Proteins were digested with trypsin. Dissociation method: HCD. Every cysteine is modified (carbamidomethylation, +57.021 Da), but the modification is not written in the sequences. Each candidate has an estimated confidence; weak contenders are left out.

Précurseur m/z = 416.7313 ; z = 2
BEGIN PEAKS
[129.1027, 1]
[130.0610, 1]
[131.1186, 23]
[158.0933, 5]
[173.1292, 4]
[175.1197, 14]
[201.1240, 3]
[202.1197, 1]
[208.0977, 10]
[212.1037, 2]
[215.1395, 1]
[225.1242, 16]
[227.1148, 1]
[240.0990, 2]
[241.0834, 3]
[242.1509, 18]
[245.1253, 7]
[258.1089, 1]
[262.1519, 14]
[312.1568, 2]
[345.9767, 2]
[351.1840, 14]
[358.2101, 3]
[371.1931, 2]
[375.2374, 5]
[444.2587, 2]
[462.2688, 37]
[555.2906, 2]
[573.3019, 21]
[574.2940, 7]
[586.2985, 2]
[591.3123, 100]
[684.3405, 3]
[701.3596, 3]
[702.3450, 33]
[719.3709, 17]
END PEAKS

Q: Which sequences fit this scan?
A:
1) LQESLSR | 0.99

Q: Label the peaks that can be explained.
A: 591.3123 -> y5; 462.2688 -> y4; 702.3450 -> y6-NH3; 573.3019 -> y5-H2O; 242.1509 -> b2; 719.3709 -> y6; 225.1242 -> b2-NH3; 175.1197 -> y1; 351.1840 -> y6-H2O++; 262.1519 -> y2; 245.1253 -> y2-NH3; 375.2374 -> y3; 158.0933 -> y1-NH3; 173.1292 -> int. SL-CO; 701.3596 -> y6-H2O; 201.1240 -> int. SL; 358.2101 -> y3-NH3; 444.2587 -> y4-H2O; 371.1931 -> b3; 240.0990 -> int. QE-H2O; 258.1089 -> int. QE

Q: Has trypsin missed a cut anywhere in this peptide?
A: The peptide contains none.

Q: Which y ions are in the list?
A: y1, y2, y3, y4, y5 and y6.